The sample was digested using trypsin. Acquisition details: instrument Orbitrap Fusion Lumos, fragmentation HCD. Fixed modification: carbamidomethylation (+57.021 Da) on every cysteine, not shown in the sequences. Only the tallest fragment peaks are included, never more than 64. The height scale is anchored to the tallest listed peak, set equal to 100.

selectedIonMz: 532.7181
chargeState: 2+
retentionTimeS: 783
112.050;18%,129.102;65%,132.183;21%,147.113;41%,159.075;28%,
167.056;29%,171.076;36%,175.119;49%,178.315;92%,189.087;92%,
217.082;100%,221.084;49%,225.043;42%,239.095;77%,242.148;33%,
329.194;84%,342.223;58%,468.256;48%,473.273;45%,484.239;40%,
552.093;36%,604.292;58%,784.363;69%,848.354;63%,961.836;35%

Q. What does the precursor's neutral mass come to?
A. Applying (m/z − 1.00728) × 2 yields 1063.422 Da.

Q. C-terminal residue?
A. R = arginine.

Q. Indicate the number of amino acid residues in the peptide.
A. 9 residues.

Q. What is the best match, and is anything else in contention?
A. {"SEDEM[Oxidation]QPGR": "95%"}

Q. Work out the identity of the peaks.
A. b2 = 217.082, a2 = 189.087, y3 = 329.194, y7-64 = 784.363, y7 = 848.354, y5 = 604.292, y1 = 175.119